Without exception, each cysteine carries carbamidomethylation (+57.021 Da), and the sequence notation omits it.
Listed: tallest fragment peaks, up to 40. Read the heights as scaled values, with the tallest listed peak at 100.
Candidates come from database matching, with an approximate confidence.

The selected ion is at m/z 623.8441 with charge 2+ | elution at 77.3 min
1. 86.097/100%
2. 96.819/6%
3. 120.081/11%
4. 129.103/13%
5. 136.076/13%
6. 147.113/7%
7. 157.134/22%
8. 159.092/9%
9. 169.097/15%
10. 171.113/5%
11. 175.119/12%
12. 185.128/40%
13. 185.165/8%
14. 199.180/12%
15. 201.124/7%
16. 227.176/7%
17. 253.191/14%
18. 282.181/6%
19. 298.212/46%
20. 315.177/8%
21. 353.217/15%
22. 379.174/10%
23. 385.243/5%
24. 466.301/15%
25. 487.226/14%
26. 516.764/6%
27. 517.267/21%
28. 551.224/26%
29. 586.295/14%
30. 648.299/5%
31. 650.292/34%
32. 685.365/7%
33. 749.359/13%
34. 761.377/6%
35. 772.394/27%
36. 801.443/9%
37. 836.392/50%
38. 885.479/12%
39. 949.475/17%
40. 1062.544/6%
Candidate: LAIISVVGDGM(ox)R [secure]
Mods: oxidation on M11
Mass error: -1.2 ppm
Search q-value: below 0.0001
Protein: Bifunctional aspartokinase/homoserine dehydrogenase 1 (thrA, P00561)
Position in protein: 396-407
Taxon: Escherichia coli
Observed mass: 1245.674 Da
Annotated peaks: 175.119 -> y1, 379.174 -> y3, 551.224 -> y5, 650.292 -> y6, 749.359 -> y7, 836.392 -> y8, 949.475 -> y9, 185.128 -> b2, 298.212 -> b3, 315.177 -> y3-64, 487.226 -> y5-64, 586.295 -> y6-64, 685.365 -> y7-64, 772.394 -> y8-64, 885.479 -> y9-64, 157.134 -> a2, 199.180 -> int. II-28, 201.124 -> int. IS, 227.176 -> int. II, 385.243 -> int. AIIS, 86.097 -> imm(L/I)

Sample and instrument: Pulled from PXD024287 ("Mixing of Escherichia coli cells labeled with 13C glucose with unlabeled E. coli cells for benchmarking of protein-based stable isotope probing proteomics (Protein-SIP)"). The sample originates from Escherichia coli. Sample conditions: strain: K-12; material: cell pellet; medium: M9 minimal medium with glucose. Enzyme used for proteolysis: trypsin. Instrument = Q Exactive Plus; fragmentation = HCD.